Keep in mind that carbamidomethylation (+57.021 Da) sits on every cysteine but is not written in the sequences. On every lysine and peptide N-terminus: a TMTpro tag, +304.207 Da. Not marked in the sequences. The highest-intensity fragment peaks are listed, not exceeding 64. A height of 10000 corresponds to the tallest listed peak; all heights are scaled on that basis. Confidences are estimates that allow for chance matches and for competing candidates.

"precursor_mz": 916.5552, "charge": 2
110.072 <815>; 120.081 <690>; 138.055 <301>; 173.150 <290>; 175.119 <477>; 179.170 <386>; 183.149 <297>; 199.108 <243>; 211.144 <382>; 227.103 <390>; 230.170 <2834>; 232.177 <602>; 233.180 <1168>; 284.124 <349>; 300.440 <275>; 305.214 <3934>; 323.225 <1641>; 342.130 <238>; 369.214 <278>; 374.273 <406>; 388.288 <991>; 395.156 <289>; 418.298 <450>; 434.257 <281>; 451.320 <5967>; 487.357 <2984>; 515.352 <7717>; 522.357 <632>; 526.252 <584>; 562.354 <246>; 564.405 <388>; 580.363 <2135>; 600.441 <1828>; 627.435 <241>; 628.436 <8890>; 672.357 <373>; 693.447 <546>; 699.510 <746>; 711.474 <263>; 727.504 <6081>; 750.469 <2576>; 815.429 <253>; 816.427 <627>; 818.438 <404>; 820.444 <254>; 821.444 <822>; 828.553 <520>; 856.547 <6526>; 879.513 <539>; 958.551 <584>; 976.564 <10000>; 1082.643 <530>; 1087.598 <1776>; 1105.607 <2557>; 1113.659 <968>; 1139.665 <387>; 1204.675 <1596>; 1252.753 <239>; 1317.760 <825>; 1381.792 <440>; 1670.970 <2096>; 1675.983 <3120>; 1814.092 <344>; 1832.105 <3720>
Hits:
  PLLVEPEGLEK - 99%
Mods: only the fixed ones
Share of listed intensity explained: 76%
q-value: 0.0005
Neutral mass: 1831.096 Da
Matched peaks:
ion	m/z
int(EP-CO)	199.108
int(EP)	227.103
int(PEG)	284.124
cleaved tag	305.214
a1	374.273
y1	451.320
a2	487.357
b2	515.352
int(PEGLE)	526.252
y2-H2O	562.354
y2	580.363
a3	600.441
b3	628.436
y3	693.447
a4	699.510
b4	727.504
y4	750.469
a5	828.553
b5	856.547
y5	879.513
y6-H2O	958.551
y6	976.564
b7	1082.643
y7-H2O	1087.598
y7	1105.607
b8	1139.665
y8	1204.675
b9	1252.753
y9	1317.760
b10	1381.792
precursor	1832.105

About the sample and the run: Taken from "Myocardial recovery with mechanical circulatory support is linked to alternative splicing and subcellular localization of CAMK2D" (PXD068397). Species sampled: Homo sapiens. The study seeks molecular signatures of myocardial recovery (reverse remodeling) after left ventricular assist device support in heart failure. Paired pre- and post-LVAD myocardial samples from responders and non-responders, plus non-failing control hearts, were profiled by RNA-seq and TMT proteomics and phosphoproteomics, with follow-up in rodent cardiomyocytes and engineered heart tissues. Enzyme used for proteolysis: trypsin. The peptides were measured on Q Exactive HF-X. Processing: isotope clusters collapsed and converted to charge 1; other peaks left as measured.